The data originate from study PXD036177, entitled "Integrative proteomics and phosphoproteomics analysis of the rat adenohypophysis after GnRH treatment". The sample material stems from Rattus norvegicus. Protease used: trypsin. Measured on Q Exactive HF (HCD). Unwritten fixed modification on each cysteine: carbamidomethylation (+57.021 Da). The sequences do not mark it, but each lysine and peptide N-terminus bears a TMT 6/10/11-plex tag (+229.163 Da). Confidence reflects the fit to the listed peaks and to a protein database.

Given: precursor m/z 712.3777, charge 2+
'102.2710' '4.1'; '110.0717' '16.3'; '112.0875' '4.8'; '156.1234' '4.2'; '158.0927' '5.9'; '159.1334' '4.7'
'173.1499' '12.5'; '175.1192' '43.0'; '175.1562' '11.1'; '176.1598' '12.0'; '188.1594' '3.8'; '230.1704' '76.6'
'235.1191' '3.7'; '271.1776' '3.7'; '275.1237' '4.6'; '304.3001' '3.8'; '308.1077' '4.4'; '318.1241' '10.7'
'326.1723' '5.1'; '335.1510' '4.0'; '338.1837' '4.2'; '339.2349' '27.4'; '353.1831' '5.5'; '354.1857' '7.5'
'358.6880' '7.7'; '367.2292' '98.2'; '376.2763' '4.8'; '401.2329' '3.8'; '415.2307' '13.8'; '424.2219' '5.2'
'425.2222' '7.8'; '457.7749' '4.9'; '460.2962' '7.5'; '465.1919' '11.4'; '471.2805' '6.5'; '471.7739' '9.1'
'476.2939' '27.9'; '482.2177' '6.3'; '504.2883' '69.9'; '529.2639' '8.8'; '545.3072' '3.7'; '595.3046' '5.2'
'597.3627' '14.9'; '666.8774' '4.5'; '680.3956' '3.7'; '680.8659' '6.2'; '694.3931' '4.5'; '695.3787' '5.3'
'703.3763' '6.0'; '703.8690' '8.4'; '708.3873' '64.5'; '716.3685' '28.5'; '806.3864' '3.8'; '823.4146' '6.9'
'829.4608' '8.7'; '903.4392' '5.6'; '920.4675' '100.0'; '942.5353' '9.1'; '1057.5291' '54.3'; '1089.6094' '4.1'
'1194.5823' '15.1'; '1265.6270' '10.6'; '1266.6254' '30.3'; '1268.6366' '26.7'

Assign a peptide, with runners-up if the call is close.
HHPDLIFCR 0.99

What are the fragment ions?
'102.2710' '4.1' n/a; '110.0717' '16.3' imm. H; '112.0875' '4.8' imm. R-NH3; '156.1234' '4.2' n/a; '158.0927' '5.9' y1-NH3; '159.1334' '4.7' n/a
'173.1499' '12.5' n/a; '175.1192' '43.0' y1; '175.1562' '11.1' n/a; '176.1598' '12.0' n/a; '188.1594' '3.8' n/a; '230.1704' '76.6' tag ion
'235.1191' '3.7' int(HP); '271.1776' '3.7' n/a; '275.1237' '4.6' n/a; '304.3001' '3.8' n/a; '308.1077' '4.4' int(FC); '318.1241' '10.7' y2-NH3
'326.1723' '5.1' int(PDL); '335.1510' '4.0' y2; '338.1837' '4.2' n/a; '339.2349' '27.4' a1; '353.1831' '5.5' n/a; '354.1857' '7.5' n/a
'358.6880' '7.7' b4^2; '367.2292' '98.2' b1; '376.2763' '4.8' n/a; '401.2329' '3.8' n/a; '415.2307' '13.8' b5^2; '424.2219' '5.2' n/a
'425.2222' '7.8' n/a; '457.7749' '4.9' n/a; '460.2962' '7.5' n/a; '465.1919' '11.4' y3-NH3; '471.2805' '6.5' n/a; '471.7739' '9.1' b6^2
'476.2939' '27.9' a2; '482.2177' '6.3' y3; '504.2883' '69.9' b2; '529.2639' '8.8' y8^2; '545.3072' '3.7' b7^2; '595.3046' '5.2' y4
'597.3627' '14.9' n/a; '666.8774' '4.5' n/a; '680.3956' '3.7' n/a; '680.8659' '6.2' n/a; '694.3931' '4.5' n/a; '695.3787' '5.3' n/a
'703.3763' '6.0' parent-H2O^2; '703.8690' '8.4' parent-NH3^2; '708.3873' '64.5' y5; '716.3685' '28.5' b4; '806.3864' '3.8' y6-NH3; '823.4146' '6.9' y6
'829.4608' '8.7' b5; '903.4392' '5.6' y7-NH3; '920.4675' '100.0' y7; '942.5353' '9.1' b6; '1057.5291' '54.3' y8; '1089.6094' '4.1' b7
'1194.5823' '15.1' n/a; '1265.6270' '10.6' n/a; '1266.6254' '30.3' n/a; '1268.6366' '26.7' n/a

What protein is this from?
PHD finger-like domain-containing protein 5A (Phf5a, P83871), residues 4 to 12.

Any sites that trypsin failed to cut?
Missed cleavages: none.

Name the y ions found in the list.
y1, y2, y3, y4, y5, y6, y7 and y8.

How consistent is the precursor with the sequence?
Calc. m/z 712.3769, error +1.1 ppm.